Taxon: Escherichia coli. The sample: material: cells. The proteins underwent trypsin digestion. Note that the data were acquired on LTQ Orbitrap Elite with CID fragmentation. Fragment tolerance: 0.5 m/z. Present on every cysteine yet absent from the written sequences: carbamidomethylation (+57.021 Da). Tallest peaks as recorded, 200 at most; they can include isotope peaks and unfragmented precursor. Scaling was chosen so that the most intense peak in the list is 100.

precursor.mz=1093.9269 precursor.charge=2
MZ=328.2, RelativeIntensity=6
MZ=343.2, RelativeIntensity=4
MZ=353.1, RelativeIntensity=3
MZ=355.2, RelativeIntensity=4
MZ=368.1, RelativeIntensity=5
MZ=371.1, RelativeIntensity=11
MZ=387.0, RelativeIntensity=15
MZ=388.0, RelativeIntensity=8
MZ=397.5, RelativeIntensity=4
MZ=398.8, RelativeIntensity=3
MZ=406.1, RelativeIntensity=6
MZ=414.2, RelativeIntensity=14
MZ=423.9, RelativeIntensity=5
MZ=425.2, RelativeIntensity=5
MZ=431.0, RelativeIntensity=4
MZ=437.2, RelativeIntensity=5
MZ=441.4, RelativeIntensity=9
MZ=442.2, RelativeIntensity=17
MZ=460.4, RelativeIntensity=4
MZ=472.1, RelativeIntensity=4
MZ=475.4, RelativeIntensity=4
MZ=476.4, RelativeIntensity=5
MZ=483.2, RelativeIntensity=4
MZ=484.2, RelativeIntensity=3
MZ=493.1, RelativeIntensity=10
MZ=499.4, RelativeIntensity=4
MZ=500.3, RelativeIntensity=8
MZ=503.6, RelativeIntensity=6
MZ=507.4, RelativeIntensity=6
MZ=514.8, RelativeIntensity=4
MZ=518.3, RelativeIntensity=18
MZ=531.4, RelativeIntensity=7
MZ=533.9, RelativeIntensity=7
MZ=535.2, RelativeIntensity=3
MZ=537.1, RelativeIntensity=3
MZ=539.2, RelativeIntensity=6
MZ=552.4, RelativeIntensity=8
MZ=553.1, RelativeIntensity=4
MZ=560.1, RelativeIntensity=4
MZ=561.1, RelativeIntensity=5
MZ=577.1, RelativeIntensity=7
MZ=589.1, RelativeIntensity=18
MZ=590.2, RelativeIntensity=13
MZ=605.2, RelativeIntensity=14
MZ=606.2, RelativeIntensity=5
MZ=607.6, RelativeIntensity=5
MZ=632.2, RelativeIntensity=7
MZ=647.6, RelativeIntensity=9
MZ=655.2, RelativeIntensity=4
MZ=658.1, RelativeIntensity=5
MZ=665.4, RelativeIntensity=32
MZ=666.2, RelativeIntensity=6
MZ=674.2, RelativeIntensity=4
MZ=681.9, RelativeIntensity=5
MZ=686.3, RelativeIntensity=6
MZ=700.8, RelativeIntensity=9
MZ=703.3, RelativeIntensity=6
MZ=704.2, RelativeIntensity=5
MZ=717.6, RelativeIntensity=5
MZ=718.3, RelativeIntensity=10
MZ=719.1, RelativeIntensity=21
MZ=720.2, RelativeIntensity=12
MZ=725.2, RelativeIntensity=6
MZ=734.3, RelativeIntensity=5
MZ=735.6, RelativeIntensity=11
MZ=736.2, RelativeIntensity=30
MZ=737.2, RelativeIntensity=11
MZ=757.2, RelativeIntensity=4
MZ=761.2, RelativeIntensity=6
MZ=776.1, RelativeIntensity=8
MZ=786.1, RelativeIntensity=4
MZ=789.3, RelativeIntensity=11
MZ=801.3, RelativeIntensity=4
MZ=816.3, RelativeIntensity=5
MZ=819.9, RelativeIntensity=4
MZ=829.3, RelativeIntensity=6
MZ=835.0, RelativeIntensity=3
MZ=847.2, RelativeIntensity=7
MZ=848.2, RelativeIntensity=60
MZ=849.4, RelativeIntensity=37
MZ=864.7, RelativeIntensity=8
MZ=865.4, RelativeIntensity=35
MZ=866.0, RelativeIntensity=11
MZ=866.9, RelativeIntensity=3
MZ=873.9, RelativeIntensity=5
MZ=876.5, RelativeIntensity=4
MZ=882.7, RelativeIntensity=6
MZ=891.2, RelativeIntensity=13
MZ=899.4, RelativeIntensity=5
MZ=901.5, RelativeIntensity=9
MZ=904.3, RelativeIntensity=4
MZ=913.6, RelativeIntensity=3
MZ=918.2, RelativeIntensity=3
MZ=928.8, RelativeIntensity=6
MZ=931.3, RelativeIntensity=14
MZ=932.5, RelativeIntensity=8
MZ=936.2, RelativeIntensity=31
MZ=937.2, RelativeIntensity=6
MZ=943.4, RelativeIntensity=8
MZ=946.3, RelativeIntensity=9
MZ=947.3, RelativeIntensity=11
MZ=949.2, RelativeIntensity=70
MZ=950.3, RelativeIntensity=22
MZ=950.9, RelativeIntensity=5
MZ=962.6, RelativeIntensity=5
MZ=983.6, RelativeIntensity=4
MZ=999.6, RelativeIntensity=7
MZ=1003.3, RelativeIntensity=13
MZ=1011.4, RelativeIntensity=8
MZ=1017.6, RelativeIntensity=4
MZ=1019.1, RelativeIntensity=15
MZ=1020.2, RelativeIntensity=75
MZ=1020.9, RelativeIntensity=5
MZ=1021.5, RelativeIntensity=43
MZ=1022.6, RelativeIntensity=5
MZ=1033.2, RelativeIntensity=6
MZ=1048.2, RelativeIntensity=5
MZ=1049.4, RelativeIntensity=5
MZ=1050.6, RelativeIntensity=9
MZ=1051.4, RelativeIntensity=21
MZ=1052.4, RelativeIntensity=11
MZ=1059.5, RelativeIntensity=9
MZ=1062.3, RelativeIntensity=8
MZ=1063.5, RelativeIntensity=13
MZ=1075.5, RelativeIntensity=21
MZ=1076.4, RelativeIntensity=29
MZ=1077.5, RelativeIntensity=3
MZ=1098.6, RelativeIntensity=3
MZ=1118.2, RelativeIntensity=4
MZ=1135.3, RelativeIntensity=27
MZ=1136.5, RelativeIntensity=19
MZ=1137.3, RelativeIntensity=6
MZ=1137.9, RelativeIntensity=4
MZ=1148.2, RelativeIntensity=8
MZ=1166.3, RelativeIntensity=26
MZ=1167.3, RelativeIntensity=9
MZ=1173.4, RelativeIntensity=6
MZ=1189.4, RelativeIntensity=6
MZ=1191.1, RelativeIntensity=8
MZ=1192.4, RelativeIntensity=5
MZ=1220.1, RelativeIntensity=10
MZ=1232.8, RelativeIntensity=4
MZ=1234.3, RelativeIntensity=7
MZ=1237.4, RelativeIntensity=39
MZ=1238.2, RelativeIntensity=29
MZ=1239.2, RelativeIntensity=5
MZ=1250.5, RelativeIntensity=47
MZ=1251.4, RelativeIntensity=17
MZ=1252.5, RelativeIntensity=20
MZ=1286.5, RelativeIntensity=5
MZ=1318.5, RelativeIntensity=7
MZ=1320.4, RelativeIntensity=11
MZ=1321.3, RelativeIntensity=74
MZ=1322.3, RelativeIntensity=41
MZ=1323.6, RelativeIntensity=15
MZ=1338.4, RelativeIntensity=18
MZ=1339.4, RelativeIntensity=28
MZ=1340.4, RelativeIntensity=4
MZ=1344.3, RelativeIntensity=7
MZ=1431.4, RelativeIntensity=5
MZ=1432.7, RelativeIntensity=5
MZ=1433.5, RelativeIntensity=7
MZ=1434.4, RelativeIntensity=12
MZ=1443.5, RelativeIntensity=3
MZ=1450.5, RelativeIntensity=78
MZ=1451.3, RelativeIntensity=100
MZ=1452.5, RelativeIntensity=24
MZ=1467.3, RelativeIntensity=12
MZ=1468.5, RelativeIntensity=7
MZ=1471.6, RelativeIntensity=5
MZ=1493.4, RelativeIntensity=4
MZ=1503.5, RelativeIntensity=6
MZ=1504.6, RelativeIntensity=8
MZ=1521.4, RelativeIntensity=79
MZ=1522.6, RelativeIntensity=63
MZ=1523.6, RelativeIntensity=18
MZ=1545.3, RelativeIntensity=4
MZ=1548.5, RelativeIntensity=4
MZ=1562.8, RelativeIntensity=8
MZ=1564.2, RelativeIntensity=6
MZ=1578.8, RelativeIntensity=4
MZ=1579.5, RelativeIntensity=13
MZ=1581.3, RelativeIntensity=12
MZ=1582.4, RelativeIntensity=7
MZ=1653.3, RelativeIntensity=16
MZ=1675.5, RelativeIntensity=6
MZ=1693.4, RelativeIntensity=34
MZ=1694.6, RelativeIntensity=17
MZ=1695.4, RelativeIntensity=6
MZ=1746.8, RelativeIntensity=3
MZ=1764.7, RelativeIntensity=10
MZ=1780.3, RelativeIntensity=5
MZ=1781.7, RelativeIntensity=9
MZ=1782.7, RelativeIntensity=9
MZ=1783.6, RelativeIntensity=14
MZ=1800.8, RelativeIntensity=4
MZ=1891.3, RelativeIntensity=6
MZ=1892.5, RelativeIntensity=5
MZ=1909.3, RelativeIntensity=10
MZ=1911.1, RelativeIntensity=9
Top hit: DCIAFGDGM(ox)NDAEMLSMAGK with a potassium ion in place of a proton (+37.956 Da) (unlocalised)
Conf.: 90%
Protein match: Pyridoxal phosphate phosphatase YigL (yigL, Q8X8L6)
Position in protein: 208-227
Protein's organism: Escherichia coli
Ion assignments: 371.1 [b3-H2O+]; 406.1 [y4+]; 442.2 [b4-H2O+]; 493.1 [y5+]; 789.3 [a7+]; 1003.3 [b9-H2O+]; 1021.5 [b9+]; 1022.6 [b9+ iso1]; 1118.2 [b10-NH3+]; 1135.3 [b10+]; 1166.3 [y11+]; 1167.3 [y11+ iso1]; 1250.5 [b11+]; 1251.4 [b11+ iso1]; 1321.3 [b12+]; 1322.3 [b12+ iso1]; 1433.5 [b13-NH3+]; 1450.5 [b13+]; 1581.3 [b14+]; 1582.4 [b14+ iso1]; 1764.7 [b16-NH3+]; 1781.7 [b16+]; 1782.7 [b16+ iso1]